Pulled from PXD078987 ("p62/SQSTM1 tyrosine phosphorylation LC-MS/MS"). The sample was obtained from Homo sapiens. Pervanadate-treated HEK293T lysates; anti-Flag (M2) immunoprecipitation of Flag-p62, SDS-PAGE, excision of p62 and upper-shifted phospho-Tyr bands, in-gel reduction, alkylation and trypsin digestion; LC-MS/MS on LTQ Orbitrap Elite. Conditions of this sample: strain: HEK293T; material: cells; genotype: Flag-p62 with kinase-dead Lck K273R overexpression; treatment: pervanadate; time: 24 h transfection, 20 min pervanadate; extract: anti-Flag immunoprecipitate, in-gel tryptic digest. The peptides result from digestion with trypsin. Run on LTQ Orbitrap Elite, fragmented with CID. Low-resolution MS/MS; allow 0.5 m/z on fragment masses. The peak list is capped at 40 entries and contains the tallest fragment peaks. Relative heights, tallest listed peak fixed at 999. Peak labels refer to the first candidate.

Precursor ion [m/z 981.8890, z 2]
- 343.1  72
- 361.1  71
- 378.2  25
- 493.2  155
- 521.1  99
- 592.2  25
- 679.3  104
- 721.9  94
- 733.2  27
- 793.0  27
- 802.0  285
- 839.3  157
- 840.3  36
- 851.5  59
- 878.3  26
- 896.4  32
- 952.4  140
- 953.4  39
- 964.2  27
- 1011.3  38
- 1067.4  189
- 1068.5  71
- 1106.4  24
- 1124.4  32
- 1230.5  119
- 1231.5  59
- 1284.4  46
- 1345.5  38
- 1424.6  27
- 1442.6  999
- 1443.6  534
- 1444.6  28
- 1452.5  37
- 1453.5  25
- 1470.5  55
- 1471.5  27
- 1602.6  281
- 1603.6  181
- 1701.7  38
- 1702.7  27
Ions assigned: 493.2 y4; 592.2 y5; 679.3 y6; 839.3 y7; 952.4 y8; 1067.4 y9; 1230.5 y10; 1345.5 y11; 1442.6 y12; 721.9 y12^2; 1602.6 y13; 802.0 y13^2; 1701.7 y14; 851.5 y14^2; 361.1 b3; 521.1 b4; 733.2 b6; 896.4 b7; 1011.3 b8; 1124.4 b9; 1284.4 b10; 1470.5 b12; 1424.6 y12-H2O; 793.0 y13-H2O^2; 343.1 b3-H2O; 878.3 b7-H2O; 1106.4 b9-H2O; 1452.5 b12-H2O; 840.3 y7 isotope; 953.4 y8 isotope; 1068.5 y9 isotope; 1231.5 y10 isotope; 1443.6 y12 isotope; 1471.5 b12 isotope; 1603.6 y13 isotope; 1702.7 y14 isotope
Sequences that fit:
#1 C[+71.0371]SVC[+57.0215]PDYDLC[+57.0215]SVC[+57.0215]EGK - fair, 75%
Measured neutral mass: 1961.763 Da